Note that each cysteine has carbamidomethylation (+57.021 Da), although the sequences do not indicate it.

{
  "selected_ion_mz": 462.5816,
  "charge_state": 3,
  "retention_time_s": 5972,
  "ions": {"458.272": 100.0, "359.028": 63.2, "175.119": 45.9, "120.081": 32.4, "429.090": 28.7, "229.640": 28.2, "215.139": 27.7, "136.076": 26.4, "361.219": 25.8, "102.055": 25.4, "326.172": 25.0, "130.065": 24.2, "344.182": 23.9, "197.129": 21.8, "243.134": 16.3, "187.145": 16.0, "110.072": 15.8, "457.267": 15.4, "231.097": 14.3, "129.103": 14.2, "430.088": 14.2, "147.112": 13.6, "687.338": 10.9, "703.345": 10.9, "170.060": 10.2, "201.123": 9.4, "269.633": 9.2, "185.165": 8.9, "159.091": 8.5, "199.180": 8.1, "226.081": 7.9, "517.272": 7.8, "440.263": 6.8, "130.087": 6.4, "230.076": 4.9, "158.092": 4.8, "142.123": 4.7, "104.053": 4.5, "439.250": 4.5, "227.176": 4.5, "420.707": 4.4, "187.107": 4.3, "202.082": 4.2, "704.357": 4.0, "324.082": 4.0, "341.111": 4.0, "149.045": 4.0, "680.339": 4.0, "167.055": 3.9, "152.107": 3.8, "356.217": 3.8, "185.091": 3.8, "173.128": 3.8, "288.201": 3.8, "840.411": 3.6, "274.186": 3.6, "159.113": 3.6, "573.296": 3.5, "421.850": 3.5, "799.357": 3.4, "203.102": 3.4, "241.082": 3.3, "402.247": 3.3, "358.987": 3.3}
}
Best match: LTELLENDPSVR (prob. 0.99)
Mods: none
Calculated mass: 1384.7198 Da
Precursor mass error: +2.3 ppm
Share of listed intensity explained: 55%
Taxon: Homo sapiens
Observed mass: 1384.723 Da
Peak identities:
- y1, 175.119
- y2, 274.186
- y3, 361.219
- y4, 458.272
- y4^2+, 229.640
- y5, 573.296
- y6, 687.338
- b2, 215.139
- b3, 344.182
- b4, 457.267
- y1-17, 158.092
- y4-18, 440.263
- y7-17, 799.357
- b2-18, 197.129
- b3-18, 326.172
- b4-18, 439.250
- a2, 187.145
- internal SV-28, 159.113
- internal PS, 185.091
- internal SV, 187.107
- internal LL-28, 199.180
- internal ND-28, 202.082
- internal TE-28, 203.102
- internal LL, 227.176
- internal ND, 230.076
- internal TE, 231.097
- internal EL, 243.134
- internal ELL, 356.217
- E immonium, 102.055

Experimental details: The sample originates from Homo sapiens. The proteins had been digested by trypsin. Fragmentation: HCD.